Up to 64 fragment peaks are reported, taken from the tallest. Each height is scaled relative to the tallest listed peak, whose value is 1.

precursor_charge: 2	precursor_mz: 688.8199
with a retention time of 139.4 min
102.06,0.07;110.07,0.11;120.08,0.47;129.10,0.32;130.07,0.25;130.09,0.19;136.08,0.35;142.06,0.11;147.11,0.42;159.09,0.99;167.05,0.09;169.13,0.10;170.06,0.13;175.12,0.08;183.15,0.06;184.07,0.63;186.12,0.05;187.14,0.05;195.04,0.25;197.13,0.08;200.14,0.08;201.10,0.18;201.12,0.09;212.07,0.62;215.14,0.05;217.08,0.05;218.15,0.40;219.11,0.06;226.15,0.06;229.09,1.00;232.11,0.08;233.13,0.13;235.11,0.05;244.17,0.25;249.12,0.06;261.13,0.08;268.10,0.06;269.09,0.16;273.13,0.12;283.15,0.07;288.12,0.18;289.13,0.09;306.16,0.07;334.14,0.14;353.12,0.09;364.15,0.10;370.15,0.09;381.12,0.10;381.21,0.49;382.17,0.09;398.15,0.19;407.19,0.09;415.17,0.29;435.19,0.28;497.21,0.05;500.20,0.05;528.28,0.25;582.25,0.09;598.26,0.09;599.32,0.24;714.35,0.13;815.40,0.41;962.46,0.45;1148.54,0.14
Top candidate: NNWFTDAFYAK, firm
Modifications: none | Monoisotopic mass: 1375.6197 Da | Precursor mass error: +4.0 ppm | Matched intensity: 69% | Backbone bonds with an ion: 9 of 10 | Source protein: Intestinal acid phosphatase (pho-1, Q19076) | Taxon: Caenorhabditis elegans
Assigned peaks: 229.09 is b2; 159.09 is Imm-W; 212.07 is b2-NH3; 381.21 is y3; 120.08 is Imm-F; 962.46 is y8; 147.11 is y1; 815.40 is y7; 218.15 is y2; 136.08 is Imm-Y; 129.10 is y1-H2O; 415.17 is b3; 435.19 is internal FTDA; 528.28 is y4; 599.32 is y5; 130.09 is y1-NH3; 398.15 is b3-NH3; 201.10 is a2; 288.12 is internal TDA; 334.14 is internal DAF; 1148.54 is y9; 714.35 is y6; 364.15 is internal FTD; 201.12 is y2-NH3; 200.14 is y2-H2O; 219.11 is internal AF; 249.12 is internal FT; 235.11 is internal YA; 217.08 is internal TD; 497.21 is internal DAFY

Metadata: Species in the dataset: Caenorhabditis elegans and Homo sapiens. The peptides result from digestion with trypsin. The measurements used Q Exactive HF as the mass spectrometer and HCD for fragmentation.